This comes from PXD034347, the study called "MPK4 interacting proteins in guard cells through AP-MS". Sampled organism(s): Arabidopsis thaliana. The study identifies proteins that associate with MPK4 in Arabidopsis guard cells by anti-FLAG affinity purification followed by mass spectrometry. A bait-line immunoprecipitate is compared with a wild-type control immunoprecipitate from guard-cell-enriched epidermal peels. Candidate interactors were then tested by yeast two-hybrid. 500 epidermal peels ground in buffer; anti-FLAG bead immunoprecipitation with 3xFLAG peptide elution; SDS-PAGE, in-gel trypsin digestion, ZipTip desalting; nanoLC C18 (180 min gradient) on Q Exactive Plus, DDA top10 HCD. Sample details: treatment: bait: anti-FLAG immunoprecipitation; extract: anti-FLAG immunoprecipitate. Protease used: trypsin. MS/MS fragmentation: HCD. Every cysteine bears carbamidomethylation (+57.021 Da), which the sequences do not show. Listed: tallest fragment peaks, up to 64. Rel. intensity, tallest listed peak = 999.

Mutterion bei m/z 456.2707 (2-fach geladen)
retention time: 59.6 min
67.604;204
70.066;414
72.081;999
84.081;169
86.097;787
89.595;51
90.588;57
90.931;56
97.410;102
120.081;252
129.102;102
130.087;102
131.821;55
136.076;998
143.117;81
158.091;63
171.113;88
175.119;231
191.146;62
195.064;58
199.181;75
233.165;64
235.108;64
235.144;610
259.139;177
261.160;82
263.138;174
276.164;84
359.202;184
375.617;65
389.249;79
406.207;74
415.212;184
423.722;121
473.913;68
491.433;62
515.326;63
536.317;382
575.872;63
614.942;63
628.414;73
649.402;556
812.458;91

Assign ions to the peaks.
72.081 V immonium; 86.097 L/I immonium; 120.081 F immonium; 136.076 Y immonium; 158.091 y(1)-NH3; 175.119 y(1); 233.165 int. LF-CO; 235.144 a(2); 259.139 y(2)-NH3; 261.160 int. LF; 263.138 b(2); 276.164 y(2); 389.249 y(3); 536.317 y(4); 649.402 y(5); 812.458 y(6)

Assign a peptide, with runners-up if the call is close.
VYLFLTR
Estimated probability: 99%
Other contenders: none found

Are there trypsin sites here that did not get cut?
None were missed.

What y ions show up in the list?
y1, y2, y3, y4, y5 and y6.

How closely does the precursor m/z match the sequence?
Error -0.9 ppm vs. calculated m/z 456.2711.